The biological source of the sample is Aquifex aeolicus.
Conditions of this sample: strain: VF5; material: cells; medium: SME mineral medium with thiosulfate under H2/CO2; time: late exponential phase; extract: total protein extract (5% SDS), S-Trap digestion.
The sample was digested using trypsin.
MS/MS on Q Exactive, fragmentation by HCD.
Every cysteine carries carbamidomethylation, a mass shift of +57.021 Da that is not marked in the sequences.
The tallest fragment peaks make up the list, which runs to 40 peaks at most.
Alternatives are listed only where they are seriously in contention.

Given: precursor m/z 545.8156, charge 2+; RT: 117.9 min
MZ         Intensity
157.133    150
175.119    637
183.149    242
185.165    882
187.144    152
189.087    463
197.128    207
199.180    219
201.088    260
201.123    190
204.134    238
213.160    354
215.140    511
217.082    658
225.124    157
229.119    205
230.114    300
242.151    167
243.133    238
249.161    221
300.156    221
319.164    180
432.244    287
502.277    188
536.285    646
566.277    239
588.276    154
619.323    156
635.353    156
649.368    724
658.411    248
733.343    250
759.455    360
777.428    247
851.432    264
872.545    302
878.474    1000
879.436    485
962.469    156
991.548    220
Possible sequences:
1. VLTQLFVDR (prob. 0.99)
Modifications: none; Formula: C50H83N13O14; Calculated mass: 1089.6182 Da; Mass error: -1.5 ppm; Explained intensity: 35%; Backbone bonds with an ion: 5 of 8; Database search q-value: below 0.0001; From protein: Myo-inositol-1-phosphate synthase GAPDH-like domain-containing protein (aq_1763, O67641); Protein positions: 203-211; Species: Aquifex aeolicus
Peak identities: y1 = 175.12 | y4 = 536.29 | y5 = 649.37 | y6 = 777.43 | y7 = 878.47 | b2 = 213.16 | a2 = 185.17